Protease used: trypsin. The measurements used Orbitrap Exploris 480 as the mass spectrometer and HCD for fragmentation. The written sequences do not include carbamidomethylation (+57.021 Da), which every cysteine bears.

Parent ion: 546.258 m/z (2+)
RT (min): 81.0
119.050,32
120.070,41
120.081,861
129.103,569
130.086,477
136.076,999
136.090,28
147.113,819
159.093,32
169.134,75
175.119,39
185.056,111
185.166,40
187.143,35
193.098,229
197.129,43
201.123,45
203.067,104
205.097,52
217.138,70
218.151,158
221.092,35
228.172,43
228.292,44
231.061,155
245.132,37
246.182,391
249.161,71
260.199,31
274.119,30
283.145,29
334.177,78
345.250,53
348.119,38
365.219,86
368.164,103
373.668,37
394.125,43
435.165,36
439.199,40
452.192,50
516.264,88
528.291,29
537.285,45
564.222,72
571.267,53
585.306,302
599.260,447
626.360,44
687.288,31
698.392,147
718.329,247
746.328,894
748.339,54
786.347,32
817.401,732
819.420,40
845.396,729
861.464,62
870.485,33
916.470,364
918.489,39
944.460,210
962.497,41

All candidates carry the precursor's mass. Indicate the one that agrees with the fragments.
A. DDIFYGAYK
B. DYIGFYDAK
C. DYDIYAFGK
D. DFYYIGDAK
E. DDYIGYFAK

Option E, DDYIGYFAK. Matched b and y fragment ions: 3 for A, 2 for B, 4 for C, 2 for D and 10 for E.

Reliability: confident, 99%
Marked peaks: immonium F at 120.081, y1-H2O at 129.103, y1-NH3 at 130.086, immonium Y at 136.076, y1 at 147.113, y2-NH3 at 201.123, a2 at 203.067, y2 at 218.151, b2 at 231.061, internal YIG at 334.177, y3 at 365.219, internal GYF at 368.164, b3 at 394.125, internal GYFA at 439.199, y4 at 528.291, b5 at 564.222, y5 at 585.306, y6 at 698.392, y7 at 861.464